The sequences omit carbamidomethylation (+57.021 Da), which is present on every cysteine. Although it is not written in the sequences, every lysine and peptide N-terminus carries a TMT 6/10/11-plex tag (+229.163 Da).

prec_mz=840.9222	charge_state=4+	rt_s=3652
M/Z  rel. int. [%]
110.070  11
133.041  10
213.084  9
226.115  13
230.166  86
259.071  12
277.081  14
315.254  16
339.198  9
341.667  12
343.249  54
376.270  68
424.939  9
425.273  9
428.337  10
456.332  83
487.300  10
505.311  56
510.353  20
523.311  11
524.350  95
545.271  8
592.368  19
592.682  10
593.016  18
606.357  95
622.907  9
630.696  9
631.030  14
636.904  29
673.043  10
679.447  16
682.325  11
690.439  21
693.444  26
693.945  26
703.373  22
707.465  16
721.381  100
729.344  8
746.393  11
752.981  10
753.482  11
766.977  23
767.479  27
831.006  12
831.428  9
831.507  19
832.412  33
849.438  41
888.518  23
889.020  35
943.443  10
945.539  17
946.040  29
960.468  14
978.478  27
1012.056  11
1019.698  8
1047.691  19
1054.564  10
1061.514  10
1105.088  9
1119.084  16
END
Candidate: LLPHKPQLFQDNCGEM(+15.99)EQDTEK
Confidence: very strong
Could also be: none close
Formula: C137[13C]12H237N34[15N]3O46S2
Precursor error: -14.9 ppm
Explained intensity: 86%
Backbone bonds with an ion: 16 of 21
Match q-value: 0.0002
Taxon: Mus musculus
Order not shown by the fragments: P3-H4, P6-Q7, C13-M16
Assigned peaks: 110.07 (H immonium); 133.04 (C(cam) immonium); 226.12 (internal-PQ); 230.17 (whole tag); 259.07 (internal-EM(+15.99)-H2O); 277.08 (internal-EM(+15.99)); 315.25 (a1); 339.20 (internal-PQL); 343.25 (b1); 376.27 (y1); 424.94 (b7+++); 425.27 (b7+++ M+1); 428.34 (a2); 456.33 (b2); 487.30 (y2-H2O); 505.31 (y2); 524.35 (b5++); 592.37 (internal-PHK); 592.68 (b11+++); 593.02 (b11+++ M+1); 606.36 (y3); 630.70 (b12+++); 631.03 (b12+++ M+1); 636.90 (b7++); 690.44 (b4); 693.44 (b8++); 693.95 (b8++ M+1); 703.37 (y4-H2O); 721.38 (y4); 729.34 (internal-PQLFQD); 766.98 (b9++); 767.48 (b9++ M+1); 831.01 (b10++); 831.43 (y5-H2O); 831.51 (b10++ M+1); 832.41 (y5-NH3); 849.44 (y5); 888.52 (b11++); 889.02 (b11++ M+1); 945.54 (b12++); 946.04 (b12++ M+1); 960.47 (y6-H2O); 978.48 (y6); 1019.70 (a5); 1047.69 (b5); 1061.51 (y7-CH4SO)

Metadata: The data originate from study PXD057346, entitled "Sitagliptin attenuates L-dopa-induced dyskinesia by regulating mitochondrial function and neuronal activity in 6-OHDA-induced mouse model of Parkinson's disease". Species: Mus musculus. Sample conditions: run type: fraction series; material: striatum; mixed conditions: vehicle + L-dopa and sitagliptin + L-dopa; fraction: fraction 11. Enzymatic digestion was performed using trypsin. How were the spectra acquired? On Orbitrap Exploris 240, using HCD.